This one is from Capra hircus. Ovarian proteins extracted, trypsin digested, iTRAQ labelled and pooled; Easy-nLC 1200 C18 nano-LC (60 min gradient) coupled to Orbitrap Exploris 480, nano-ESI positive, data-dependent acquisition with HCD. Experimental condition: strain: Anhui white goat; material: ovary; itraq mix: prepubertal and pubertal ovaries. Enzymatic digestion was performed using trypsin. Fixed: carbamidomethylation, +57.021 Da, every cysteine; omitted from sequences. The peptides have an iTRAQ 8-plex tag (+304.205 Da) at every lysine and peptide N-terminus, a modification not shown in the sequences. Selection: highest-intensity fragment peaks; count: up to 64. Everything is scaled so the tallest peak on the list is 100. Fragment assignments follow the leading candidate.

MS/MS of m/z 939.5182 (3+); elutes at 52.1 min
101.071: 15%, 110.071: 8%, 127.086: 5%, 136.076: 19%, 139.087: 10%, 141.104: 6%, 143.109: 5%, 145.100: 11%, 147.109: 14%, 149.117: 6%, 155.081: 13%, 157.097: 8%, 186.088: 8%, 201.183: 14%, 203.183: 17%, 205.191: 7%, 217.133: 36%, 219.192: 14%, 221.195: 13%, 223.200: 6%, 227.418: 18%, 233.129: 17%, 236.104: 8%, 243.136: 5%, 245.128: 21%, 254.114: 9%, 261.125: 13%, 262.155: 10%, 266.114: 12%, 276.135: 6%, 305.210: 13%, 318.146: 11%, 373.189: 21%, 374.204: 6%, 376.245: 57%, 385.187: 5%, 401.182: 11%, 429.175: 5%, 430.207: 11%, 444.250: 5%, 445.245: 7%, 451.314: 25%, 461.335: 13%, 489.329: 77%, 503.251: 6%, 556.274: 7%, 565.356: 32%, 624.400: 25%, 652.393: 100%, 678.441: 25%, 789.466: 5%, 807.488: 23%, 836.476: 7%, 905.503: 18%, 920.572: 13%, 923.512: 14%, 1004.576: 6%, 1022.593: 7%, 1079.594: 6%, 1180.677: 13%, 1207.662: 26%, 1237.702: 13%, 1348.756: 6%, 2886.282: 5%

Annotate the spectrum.
Imm-Q (101.071); int(GP-CO) (127.086); Imm-Y (136.076); int(GP) (155.081); int(VG) (157.097); int(GQ) (186.088); int(PF-CO) (217.133); int(PF) (245.128); int(FQ) (276.135); whole tag (305.210); int(LYP) (374.204); b1+ (376.245); int(GQPF) (430.207); y1+ (451.314); a2+ (461.335); b2+ (489.329); y2+ (565.356); a3+ (624.400); b3+ (652.393); y3+ (678.441); y4-H2O+ (789.466); y4+ (807.488); b5+ (836.476); b6-H2O+ (905.503); y5+ (920.572); b6+ (923.512); b7-H2O+ (1004.576); b7+ (1022.593); b8+ (1079.594); y7+ (1180.677); b9+ (1207.662); y8+ (1237.702); y9-NH3+ (1348.756)

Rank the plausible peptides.
ALYPSSVGQPFQGPYLEINK
Certainty: 0.99

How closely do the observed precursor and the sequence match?
With a calculated m/z of 939.5196, the error comes to -1.5 ppm.